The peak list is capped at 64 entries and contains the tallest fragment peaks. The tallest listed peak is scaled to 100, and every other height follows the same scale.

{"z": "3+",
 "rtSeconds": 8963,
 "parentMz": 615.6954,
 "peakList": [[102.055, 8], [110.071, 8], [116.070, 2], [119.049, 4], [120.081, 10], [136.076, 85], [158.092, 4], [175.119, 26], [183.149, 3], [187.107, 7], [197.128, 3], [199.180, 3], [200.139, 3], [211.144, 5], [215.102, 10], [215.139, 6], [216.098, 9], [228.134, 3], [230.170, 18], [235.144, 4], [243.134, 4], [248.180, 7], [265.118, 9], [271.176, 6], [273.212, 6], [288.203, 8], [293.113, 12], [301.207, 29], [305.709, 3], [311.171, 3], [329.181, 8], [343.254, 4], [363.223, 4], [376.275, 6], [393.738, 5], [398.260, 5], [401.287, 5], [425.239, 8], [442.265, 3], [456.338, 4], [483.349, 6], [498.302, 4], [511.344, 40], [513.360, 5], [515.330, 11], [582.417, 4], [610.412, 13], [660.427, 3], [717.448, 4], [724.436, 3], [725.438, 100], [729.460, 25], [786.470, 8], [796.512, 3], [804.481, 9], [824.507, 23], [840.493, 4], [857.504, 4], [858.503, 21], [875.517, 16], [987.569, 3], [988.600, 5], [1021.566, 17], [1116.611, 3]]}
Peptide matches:
* (+229.16)-APLVDVYELTNLLR 99%
Modified residues: a TMT 6/10/11-plex tag on the N-terminus
Theoretical neutral mass: 1844.0610 Da
Error: +1.8 ppm
Intensity explained: 83%
Cleavages seen: 12 of 13
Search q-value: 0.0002
Observed mass: 1844.064 Da
Fragment assignments: {"725.438": "b5", "136.076": "imm Y", "511.344": "b3", "301.207": "b1", "175.119": "y1", "729.460": "y6", "824.507": "b6", "858.503": "y7", "230.170": "cleaved tag", "1021.566": "y8", "610.412": "b4", "293.113": "int(YE)", "515.330": "y4", "215.102": "int(VD)", "265.118": "int(YE-CO)", "216.098": "int(TN)", "288.203": "y2", "102.055": "imm E", "425.239": "int(PLVD)", "329.181": "int(LTN)", "187.107": "int(VD-CO)", "273.212": "a1", "483.349": "a3", "215.139": "int(LT)", "271.176": "y2-NH3", "398.260": "b2", "401.287": "y3", "211.144": "int(PL)", "840.493": "y7-H2O", "158.092": "y1-NH3", "243.134": "int(EL)", "498.302": "y4-NH3", "582.417": "a4", "183.149": "int(PL-CO)", "1116.611": "b8", "796.512": "a6", "987.569": "b7", "311.171": "int(LTN-H2O)", "442.265": "int(LTNL)", "200.139": "int(NL-CO)", "197.128": "int(LT-H2O)", "228.134": "int(NL)"}

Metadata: The sample was taken from Mus musculus. Primary mouse lung fibroblasts were adapted for two weeks to different temperatures and medium osmolarities to study proteome and phosphoproteome adaptation to changes in water potential. Ten samples (five conditions in duplicate) were TMT-labelled, pooled and fractionated. Sample details: material: primary lung fibroblasts; tmt channels: control, hypoosmotic, hyperosmotic, low temperature, high temperature (duplicates) mixed in one run. Proteolysis: trypsin. Precursors were fragmented using HCD; instrument: Q Exactive.